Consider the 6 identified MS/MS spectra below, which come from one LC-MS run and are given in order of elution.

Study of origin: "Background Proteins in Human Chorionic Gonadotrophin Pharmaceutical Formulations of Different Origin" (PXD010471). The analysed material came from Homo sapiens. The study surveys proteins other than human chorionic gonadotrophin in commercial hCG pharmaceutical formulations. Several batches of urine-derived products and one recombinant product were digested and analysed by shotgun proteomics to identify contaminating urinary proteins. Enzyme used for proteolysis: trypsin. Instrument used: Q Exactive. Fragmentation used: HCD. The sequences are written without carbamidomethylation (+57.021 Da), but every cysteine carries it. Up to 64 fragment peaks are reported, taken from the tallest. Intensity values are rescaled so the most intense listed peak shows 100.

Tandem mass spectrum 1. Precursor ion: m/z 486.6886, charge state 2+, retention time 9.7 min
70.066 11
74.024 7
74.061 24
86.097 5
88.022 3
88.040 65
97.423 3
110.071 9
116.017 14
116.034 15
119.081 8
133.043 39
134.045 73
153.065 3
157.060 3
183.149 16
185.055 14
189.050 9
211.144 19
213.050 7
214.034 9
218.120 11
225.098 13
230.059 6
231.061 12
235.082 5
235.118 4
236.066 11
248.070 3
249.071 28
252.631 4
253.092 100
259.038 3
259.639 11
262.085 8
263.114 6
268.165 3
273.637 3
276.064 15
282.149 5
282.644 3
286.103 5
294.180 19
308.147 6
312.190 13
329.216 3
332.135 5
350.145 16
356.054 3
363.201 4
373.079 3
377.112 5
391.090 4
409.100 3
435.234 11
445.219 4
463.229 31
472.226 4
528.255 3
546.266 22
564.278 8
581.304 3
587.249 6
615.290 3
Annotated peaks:
m/z 70.066: imm. P
m/z 74.061: imm. T
m/z 86.097: imm. L/I
m/z 88.040: a1
m/z 110.071: imm. H
m/z 116.034: y1-H2O
m/z 133.043: imm. C(cam)
m/z 134.045: y1
m/z 183.149: PL-CO internal
m/z 211.144: PL internal
m/z 225.098: a2
m/z 231.061: y2-H2O
m/z 235.082: b2-H2O
m/z 235.118: HP internal
m/z 248.070: CD-CO internal
m/z 249.071: y2
m/z 253.092: b2
m/z 262.085: TC internal
m/z 273.637: b5-H2O++
m/z 276.064: CD internal
m/z 282.644: b5++
m/z 294.180: PLT-H2O internal
m/z 312.190: PLT internal
m/z 332.135: b3-H2O
m/z 350.145: b3
m/z 377.112: TCD internal
m/z 391.090: y3-H2O
m/z 409.100: y3
m/z 435.234: a4
m/z 445.219: b4-H2O
m/z 463.229: b4
m/z 546.266: b5-H2O
m/z 564.278: b5
m/z 587.249: PLTCD internal
Candidate sequences:
#1 DHPLTCDD (99%)
Matched intensity: 78%
Bonds covered: 6 of 7
Termini: one end was not made by the enzyme

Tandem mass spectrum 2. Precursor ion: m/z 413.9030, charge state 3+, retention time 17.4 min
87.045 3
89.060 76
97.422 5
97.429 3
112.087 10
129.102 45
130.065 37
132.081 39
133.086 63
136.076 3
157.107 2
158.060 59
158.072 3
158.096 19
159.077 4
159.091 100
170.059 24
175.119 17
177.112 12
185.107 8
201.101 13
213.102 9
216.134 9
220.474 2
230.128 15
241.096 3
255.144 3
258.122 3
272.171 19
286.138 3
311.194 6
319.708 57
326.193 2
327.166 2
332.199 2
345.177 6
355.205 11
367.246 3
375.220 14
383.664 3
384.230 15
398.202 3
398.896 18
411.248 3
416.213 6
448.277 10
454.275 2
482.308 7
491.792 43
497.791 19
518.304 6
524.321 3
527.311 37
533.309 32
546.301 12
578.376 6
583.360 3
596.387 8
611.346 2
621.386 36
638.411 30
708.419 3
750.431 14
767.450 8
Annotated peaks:
m/z 112.087: imm. R-NH3
m/z 157.107: y1-H2O
m/z 159.077: AS internal
m/z 159.091: imm. W
m/z 175.119: y1
m/z 216.134: SK internal
m/z 230.128: a2
m/z 255.144: y2-NH3
m/z 258.122: b2
m/z 272.171: y2
m/z 311.194: y5-NH3++
m/z 319.708: y5++
m/z 327.166: SKE-H2O internal
m/z 345.177: SKE internal
m/z 367.246: PLR internal
m/z 375.220: y6-H2O++
m/z 384.230: y6++
m/z 398.202: b7-NH3++
m/z 411.248: y3-NH3
m/z 416.213: ASKE internal
m/z 448.277: y7++
m/z 491.792: y8++
m/z 518.304: y9-H2O++
m/z 527.311: y9++
m/z 621.386: y5-NH3
m/z 638.411: y5
m/z 750.431: y6-NH3
m/z 767.450: y6
Candidate sequences:
#1 WASKEPLRPR (99%)
Matched intensity: 46%
Bonds covered: 7 of 9
Termini: one end was not made by the enzyme

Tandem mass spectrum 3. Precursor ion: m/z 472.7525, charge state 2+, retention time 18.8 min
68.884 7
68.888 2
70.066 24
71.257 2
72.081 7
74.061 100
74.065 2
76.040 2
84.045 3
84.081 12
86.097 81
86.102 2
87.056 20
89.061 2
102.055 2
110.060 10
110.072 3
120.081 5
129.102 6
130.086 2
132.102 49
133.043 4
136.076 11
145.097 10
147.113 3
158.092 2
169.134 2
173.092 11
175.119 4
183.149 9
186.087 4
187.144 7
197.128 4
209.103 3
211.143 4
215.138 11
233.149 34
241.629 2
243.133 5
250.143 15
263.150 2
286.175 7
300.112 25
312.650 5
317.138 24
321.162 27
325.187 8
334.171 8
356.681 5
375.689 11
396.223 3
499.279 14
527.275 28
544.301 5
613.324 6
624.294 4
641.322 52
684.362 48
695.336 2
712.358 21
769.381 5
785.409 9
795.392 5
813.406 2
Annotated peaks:
m/z 70.066: imm. P
m/z 74.061: imm. T
m/z 86.097: imm. L/I
m/z 87.056: imm. N
m/z 132.102: y1
m/z 133.043: a1
m/z 145.097: AT-CO internal
m/z 158.092: NA-CO internal
m/z 173.092: AT internal
m/z 183.149: PI-CO internal
m/z 186.087: NA internal
m/z 211.143: PI internal
m/z 215.138: y2-H2O
m/z 233.149: y2
m/z 286.175: y3-H2O
m/z 300.112: b2-NH3
m/z 312.650: b5-NH3++
m/z 317.138: b2
m/z 321.162: b5++
m/z 325.187: PIN internal
m/z 356.681: b6++
m/z 396.223: PINA internal
m/z 499.279: a4
m/z 527.275: b4
m/z 613.324: a5
m/z 624.294: b5-NH3
m/z 641.322: b5
m/z 684.362: a6
m/z 712.358: b6
m/z 785.409: a7
m/z 795.392: b7-H2O
m/z 813.406: b7
Candidate sequences:
#1 CRPINATL (98%)
Matched intensity: 81%
Bonds covered: 5 of 7
Termini: one end was not made by the enzyme

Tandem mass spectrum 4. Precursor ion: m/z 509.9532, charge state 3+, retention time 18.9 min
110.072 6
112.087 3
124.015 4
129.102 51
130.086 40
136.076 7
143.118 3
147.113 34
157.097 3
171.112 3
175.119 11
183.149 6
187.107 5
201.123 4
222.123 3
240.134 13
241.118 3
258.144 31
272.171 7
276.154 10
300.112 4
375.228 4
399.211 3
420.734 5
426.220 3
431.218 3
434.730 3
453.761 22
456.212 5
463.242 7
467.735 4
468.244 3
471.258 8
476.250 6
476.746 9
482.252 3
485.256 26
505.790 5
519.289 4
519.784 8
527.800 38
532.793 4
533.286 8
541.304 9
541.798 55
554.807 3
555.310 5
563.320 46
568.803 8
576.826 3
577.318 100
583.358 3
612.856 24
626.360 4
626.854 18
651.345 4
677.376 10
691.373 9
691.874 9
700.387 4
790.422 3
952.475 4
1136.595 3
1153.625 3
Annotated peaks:
m/z 112.087: imm. R-NH3
m/z 129.102: y1-H2O
m/z 130.086: y1-NH3
m/z 143.118: AV-CO internal
m/z 147.113: y1
m/z 171.112: AV internal
m/z 258.144: y2-H2O
m/z 276.154: y2
m/z 300.112: b2-NH3
m/z 375.228: y3
m/z 399.211: b6++
m/z 426.220: b7-NH3++
m/z 434.730: b7++
m/z 456.212: b3-NH3
m/z 476.250: b8-H2O++
m/z 476.746: b8-NH3++
m/z 485.256: b8++
m/z 532.793: b9-H2O++
m/z 533.286: b9-NH3++
m/z 541.798: b9++
m/z 568.803: b10-NH3++
m/z 577.318: b10++
m/z 626.854: b11++
m/z 677.376: y12-H2O++
m/z 691.373: b12++
m/z 691.874: b12++ 13C
m/z 952.475: b8-NH3
m/z 1136.595: b10-NH3
m/z 1153.625: b10
Candidate sequences:
#1 RCRPINATLAVEK (99%)
Matched intensity: 62%
Bonds covered: 7 of 12
Termini: one end was not made by the enzyme

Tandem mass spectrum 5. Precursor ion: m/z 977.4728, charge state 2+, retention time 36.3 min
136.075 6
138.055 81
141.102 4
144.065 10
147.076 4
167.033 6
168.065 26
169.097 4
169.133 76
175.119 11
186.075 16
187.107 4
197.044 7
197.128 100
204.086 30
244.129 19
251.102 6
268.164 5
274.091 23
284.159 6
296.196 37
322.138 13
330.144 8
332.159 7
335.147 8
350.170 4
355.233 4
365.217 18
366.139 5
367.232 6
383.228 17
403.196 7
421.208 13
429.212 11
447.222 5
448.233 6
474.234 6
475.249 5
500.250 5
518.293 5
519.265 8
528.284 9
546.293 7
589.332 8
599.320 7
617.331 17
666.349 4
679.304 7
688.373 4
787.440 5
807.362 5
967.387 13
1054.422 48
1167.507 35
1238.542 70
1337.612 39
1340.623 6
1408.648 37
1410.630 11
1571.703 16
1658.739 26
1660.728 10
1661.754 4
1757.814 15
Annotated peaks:
m/z 136.075: imm. Y
m/z 169.097: VS-H2O internal
m/z 169.133: a2
m/z 175.119: y1
m/z 187.107: VS internal
m/z 197.128: b2
m/z 251.102: SY internal
m/z 296.196: b3
m/z 322.138: SYA internal
m/z 332.159: VSY-H2O internal
m/z 335.147: y2
m/z 350.170: VSY internal
m/z 355.233: a4
m/z 365.217: b4-H2O
m/z 383.228: b4
m/z 421.208: VSYA internal
m/z 448.233: y3
m/z 518.293: a5
m/z 519.265: y4
m/z 528.284: b5-H2O
m/z 546.293: b5
m/z 589.332: a6
m/z 599.320: b6-H2O
m/z 617.331: b6
m/z 679.304: y5
m/z 787.440: b8
m/z 807.362: y6
m/z 967.387: y7
m/z 1054.422: y8
m/z 1167.507: y9
m/z 1238.542: y10
m/z 1337.612: y11
m/z 1408.648: y12
m/z 1571.703: y13
m/z 1658.739: y14
m/z 1757.814: y15
Candidate sequences:
#1 PVVSYAVALSCQCALCR (99%)
Matched intensity: 68%
Bonds covered: 15 of 16
Termini: one end was not made by the enzyme

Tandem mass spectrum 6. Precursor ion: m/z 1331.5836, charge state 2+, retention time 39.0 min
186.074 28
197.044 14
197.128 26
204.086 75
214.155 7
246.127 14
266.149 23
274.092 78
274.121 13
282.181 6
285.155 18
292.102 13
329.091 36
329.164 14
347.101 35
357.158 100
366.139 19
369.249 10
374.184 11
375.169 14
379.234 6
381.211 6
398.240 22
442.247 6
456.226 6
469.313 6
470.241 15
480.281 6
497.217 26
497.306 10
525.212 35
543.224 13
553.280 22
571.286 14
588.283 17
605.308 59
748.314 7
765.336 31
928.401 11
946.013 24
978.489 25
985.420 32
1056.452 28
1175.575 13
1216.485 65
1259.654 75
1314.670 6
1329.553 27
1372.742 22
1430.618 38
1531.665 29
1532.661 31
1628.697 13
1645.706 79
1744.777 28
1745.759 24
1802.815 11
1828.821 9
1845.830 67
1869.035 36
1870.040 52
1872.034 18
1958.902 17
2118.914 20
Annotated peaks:
m/z 197.128: PV internal
m/z 246.127: CI-CO internal
m/z 274.121: CI internal
m/z 329.091: b3-H2O
m/z 347.101: b3
m/z 357.158: CPV internal
m/z 375.169: CIT internal
m/z 470.241: PVCI internal
m/z 525.212: b5-H2O
m/z 543.224: b5
m/z 571.286: PVCIT internal
m/z 588.283: y5-NH3
m/z 605.308: y5
m/z 748.314: y6-NH3
m/z 765.336: y6
m/z 928.401: y7
m/z 985.420: y8
m/z 1056.452: y9
m/z 1216.485: y10
m/z 1430.618: y12
m/z 1531.665: y13
m/z 1532.661: y13 13C
m/z 1628.697: y14-NH3
m/z 1645.706: y14
m/z 1744.777: y15
m/z 1845.830: y16
m/z 1958.902: y17
m/z 2118.914: y18
Candidate sequences:
#1 EGCPVCITVNTTICAGYCPTMTR picked at isotope +1 (99%)
Matched intensity: 53%
Bonds covered: 14 of 22